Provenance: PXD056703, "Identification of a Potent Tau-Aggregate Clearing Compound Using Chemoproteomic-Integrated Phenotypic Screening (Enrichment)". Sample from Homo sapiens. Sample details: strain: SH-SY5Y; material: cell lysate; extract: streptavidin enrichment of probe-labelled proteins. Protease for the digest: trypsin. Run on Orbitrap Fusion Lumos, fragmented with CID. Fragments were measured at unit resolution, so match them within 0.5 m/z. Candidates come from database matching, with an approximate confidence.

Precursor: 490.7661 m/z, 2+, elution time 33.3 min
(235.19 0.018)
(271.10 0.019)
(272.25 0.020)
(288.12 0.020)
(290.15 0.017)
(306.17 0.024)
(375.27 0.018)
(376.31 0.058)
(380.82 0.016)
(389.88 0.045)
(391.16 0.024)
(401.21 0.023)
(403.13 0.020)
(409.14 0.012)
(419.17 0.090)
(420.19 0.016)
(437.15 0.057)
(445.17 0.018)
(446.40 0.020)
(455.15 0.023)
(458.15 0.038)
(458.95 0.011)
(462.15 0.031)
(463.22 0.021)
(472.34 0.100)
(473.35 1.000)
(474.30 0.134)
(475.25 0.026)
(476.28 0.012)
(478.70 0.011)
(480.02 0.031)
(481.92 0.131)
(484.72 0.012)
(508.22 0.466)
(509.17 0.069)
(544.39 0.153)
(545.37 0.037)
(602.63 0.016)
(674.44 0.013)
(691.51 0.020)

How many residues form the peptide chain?
The peptide has 7 residues.

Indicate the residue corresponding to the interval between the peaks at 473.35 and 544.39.
Gap 71.04: alanine (A), residue mass 71.04.

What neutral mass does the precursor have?
979.518 Da, found by subtracting 1.00728 from the m/z and multiplying the difference by 2.

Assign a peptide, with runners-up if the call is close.
1. SDSFAPK[TMT6plex] (99%)

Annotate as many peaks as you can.
- y1, 376.31
- y5++, 389.88
- b4-H2O, 419.17
- b4-H2O isotope, 420.19
- b4, 437.15
- y2, 473.35
- y2 isotope, 474.30
- parent-H2O++, 481.92
- b5, 508.22
- b5 isotope, 509.17
- y3, 544.39
- y3 isotope, 545.37